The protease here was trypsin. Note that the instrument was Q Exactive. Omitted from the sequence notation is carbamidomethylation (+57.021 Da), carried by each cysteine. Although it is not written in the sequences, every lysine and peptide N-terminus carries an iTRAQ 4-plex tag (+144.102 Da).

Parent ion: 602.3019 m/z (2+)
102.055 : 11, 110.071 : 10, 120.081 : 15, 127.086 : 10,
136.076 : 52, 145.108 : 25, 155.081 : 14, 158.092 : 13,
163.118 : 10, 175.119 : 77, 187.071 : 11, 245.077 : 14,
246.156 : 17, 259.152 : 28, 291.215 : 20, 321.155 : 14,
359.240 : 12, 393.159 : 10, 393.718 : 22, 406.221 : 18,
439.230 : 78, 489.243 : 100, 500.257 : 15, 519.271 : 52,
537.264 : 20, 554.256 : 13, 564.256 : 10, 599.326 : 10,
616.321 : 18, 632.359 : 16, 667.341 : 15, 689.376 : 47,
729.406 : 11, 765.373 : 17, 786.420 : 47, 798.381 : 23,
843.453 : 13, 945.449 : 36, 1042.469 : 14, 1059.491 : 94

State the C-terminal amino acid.
R (arginine).

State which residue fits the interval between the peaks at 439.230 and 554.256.
A gap of 115.026 fits aspartate (D), residue mass 115.027.

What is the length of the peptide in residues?
Residues: 8.

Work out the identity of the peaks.
y3 = 439.230; y1 = 175.119; immonium Y = 136.076; y7 = 945.449; b1 = 259.152; intact tag = 145.108; y6 = 798.381; b3 = 537.264; b2 = 406.221; b5 = 765.373; y5 = 667.341; immonium F = 120.081; y2-NH3 = 321.155; y1-NH3 = 158.092; y4 = 554.256

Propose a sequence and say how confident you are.
  NFMIDTYR (0.99)

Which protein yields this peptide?
SWI/SNF complex subunit SMARCC1 (Smarcc1, P97496), residues 491 to 498 (not unique: other genes encoding it, 1).

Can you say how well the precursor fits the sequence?
+1.4 ppm, based on a calculated m/z of 602.3011.